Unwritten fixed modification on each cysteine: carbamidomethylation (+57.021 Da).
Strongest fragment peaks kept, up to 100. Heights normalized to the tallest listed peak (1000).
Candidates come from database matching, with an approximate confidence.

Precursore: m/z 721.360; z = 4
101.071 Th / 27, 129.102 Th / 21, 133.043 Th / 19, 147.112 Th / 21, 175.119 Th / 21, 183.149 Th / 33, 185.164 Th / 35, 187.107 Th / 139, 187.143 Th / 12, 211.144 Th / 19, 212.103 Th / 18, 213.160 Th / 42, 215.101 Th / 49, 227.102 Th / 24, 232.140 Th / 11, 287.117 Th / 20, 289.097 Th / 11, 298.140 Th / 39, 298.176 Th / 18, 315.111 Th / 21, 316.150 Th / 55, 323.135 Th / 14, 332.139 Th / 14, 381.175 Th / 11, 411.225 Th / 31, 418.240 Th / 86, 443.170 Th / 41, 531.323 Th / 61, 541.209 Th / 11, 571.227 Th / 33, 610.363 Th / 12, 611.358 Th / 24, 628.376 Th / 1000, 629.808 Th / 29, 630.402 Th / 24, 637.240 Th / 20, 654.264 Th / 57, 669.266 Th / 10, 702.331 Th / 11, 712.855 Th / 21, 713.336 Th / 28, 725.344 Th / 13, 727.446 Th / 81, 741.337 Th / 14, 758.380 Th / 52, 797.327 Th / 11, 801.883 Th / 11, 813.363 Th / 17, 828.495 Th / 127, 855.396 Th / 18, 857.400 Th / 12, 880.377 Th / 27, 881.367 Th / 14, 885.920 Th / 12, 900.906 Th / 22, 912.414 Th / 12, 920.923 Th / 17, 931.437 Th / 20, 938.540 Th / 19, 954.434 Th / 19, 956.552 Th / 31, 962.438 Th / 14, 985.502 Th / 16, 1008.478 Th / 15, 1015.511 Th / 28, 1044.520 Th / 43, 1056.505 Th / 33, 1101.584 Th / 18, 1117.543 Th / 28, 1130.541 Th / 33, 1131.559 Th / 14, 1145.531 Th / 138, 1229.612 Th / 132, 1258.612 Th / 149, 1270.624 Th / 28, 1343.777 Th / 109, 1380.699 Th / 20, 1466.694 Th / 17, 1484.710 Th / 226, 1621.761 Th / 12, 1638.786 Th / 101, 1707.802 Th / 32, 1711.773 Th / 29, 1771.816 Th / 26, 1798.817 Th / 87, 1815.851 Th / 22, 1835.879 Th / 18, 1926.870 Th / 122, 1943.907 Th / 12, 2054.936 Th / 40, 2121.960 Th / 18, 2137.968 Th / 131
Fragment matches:
y1	175.119
y2	232.140
y4	418.240
y5	531.323
y6	628.376
y7	727.446
y8	828.495
y9	956.552
b2	215.101
b3	316.150
b9	1008.478
b10	1145.531
b11	1258.612
b11^2	629.808
b13	1484.710
b15	1638.786
b16	1798.817
b17	1926.870
b18	2054.936
y6-H2O	610.363
y9-H2O	938.540
y13-H2O	1380.699
b3-H2O	298.140
b4-H2O	411.225
b7-H2O	725.344
b13-H2O	1466.694
b15-NH3	1621.761
b19-H2O	2137.968
a2	187.107
a10	1117.543
internal-LP-CO	183.149
internal-LP	211.144
internal-PE	227.102
internal-CQ	289.097
internal-TVP	298.176
internal-PGC	315.111
internal-PEPG	381.175
internal-PGCQ	443.170
internal-PEPGC	541.209
internal-PGCQQ	571.227
internal-PEPGCQ	669.266
immonium Q	101.071
immonium C(cam)	133.043
Sequences that fit:
#1 DVTLQGEHQHLPEPGCQQTVPLSVGR (confidence 0.99)
Modified residues: only the fixed ones | Chemical formula: C122H196N38O41S | Bond coverage: 16 of 25 | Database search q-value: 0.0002 | Precursor neutral mass: 2881.411 Da | Residues whose order the peaks leave open: D1-V2, L4-Q9, P12-E13, P14-G15, S23-V24

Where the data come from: Sample details: material: cells. Digested with trypsin. Analysis was carried out on Orbitrap Fusion Lumos.